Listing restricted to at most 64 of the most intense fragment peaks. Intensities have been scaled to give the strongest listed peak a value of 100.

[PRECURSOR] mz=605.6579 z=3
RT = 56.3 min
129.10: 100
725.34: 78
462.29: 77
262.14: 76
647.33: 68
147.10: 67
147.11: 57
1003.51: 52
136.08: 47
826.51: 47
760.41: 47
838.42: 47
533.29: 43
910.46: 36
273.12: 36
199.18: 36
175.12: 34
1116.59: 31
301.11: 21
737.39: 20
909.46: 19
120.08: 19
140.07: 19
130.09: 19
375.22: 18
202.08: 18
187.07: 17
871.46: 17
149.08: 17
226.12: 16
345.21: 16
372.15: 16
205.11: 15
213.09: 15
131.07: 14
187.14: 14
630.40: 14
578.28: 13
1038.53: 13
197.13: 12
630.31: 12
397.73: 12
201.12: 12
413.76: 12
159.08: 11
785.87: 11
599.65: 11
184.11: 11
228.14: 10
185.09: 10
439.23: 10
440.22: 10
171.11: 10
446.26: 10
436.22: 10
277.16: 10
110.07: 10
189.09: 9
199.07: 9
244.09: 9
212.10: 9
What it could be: {"QTLNNKLDQLNSAIDK": "almost certain"}
Modifications: none
Chemical formula: C76H131N23O28
Theoretical neutral mass: 1813.9534 Da
Mass error: -0.8 ppm
Intensity explained: 45%
Species: Solanum lycopersicum
Measured neutral mass: 1813.952 Da
Fragment annotation: 129.10 -> y1-H2O; 262.14 -> y2; 647.33 -> y6; 147.11 -> y1; 1003.51 -> y9; 760.41 -> y7; 533.29 -> y5; 910.46 -> b8-NH3; 273.12 -> internal NSA; 1116.59 -> y10; 130.09 -> y1-NH3; 375.22 -> y3; 871.46 -> y8-NH3; 213.09 -> b2-NH3; 1038.53 -> b9-NH3; 630.31 -> y6-NH3; 397.73 -> b7-H2O^2+; 599.65 -> p-H2O^3+; 439.23 -> b4-H2O; 440.22 -> b4-NH3; 446.26 -> y4; 212.10 -> b2-H2O

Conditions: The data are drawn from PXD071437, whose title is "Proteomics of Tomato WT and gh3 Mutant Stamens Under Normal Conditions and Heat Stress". The sample derives from Solanum lycopersicum. Recorded for this sample: strain: Micro-Tom; material: stamens from 10 mm floral buds. Protein digestion was performed with trypsin. Source instrument: Q Exactive.